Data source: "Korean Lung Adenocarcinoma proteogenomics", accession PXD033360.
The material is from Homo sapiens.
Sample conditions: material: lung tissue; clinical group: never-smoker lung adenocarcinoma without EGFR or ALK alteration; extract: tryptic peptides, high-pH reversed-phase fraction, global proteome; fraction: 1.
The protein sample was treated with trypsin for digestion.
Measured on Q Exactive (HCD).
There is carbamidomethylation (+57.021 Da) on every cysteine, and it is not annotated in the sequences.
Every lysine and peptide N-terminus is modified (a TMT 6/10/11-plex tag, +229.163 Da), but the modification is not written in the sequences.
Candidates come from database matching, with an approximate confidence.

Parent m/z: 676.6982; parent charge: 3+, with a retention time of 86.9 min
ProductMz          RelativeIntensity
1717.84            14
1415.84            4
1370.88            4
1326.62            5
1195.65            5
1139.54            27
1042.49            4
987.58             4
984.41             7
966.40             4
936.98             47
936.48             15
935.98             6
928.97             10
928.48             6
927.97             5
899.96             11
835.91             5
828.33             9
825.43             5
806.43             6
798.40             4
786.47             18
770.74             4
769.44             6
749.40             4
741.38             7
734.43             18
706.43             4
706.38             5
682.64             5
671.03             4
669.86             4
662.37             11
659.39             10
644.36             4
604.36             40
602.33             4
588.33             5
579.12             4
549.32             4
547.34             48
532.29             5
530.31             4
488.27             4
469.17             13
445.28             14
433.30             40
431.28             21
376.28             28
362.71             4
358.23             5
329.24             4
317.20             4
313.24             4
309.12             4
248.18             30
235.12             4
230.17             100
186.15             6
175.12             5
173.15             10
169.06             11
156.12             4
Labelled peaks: y1 376.28; y2 433.30; y3 547.34; y4 662.37; y5 825.43; y7 1042.49; y8 1139.54; b1 317.20; b3 532.29; b4²⁺ 445.28; b7²⁺ 602.33; b9²⁺ 741.38; b10²⁺ 798.40; y3-NH3 530.31; y4-H2O 644.36; precursor-NH3³⁺ 671.03; intact tag 230.17
Putative peptide: SQSKPGCYDNGK
Reliability: 99%
Chemical formula: C78[13C]12H145N20[15N]3O27S | Precursor mass error: +0.6 ppm | Intensity explained: 42% | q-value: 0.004 | Species: Homo sapiens | Order not shown by the fragments: Q2-S3, G6-C7